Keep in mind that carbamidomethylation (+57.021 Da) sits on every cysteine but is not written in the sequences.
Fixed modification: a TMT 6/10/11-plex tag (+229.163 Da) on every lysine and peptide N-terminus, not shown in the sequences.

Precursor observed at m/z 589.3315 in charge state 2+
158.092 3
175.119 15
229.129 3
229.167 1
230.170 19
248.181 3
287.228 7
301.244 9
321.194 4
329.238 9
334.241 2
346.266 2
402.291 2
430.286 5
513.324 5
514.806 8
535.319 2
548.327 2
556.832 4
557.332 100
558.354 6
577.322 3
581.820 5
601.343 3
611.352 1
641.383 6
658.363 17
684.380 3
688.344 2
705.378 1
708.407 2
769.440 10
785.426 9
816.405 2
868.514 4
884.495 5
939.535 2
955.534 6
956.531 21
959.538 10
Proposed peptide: VTM(ox)QQVAR - firm
Modifications: oxidation on M3
Elemental formula: C46[13C]4H89N14[15N]O15S
Explained intensity: 65%
Bond coverage: 5 of 7
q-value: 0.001
Source protein: Calcium uptake protein 1, mitochondrial (MICU1, Q9BPX6)
Order taken from the database: Q5-A7
Ion assignments:
ion	m/z
y1	175.119
y5	601.343
b1	329.238
b2	430.286
b3	577.322
b4	705.378
y1-NH3	158.092
y2-NH3	229.129
y6-CH4SO	684.380
y7-CH4SO	785.426
b3-CH4SO	513.324
b4-CH4SO	641.383
b5-CH4SO	769.440
b5-NH3	816.405
b6-CH4SO	868.514
a1	301.244
a2	402.291
parent-CH4SO²⁺	557.332
cleaved tag	230.170

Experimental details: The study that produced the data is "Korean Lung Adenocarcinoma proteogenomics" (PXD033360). The sample under study is from Homo sapiens. Sample conditions: material: lung tissue; clinical group: never-smoker lung adenocarcinoma without EGFR or ALK alteration; extract: tryptic peptides, high-pH reversed-phase fraction, global proteome; fraction: 11. Enzymatic digestion was performed using trypsin. Tandem mass spectra were obtained on Q Exactive by means of HCD fragmentation.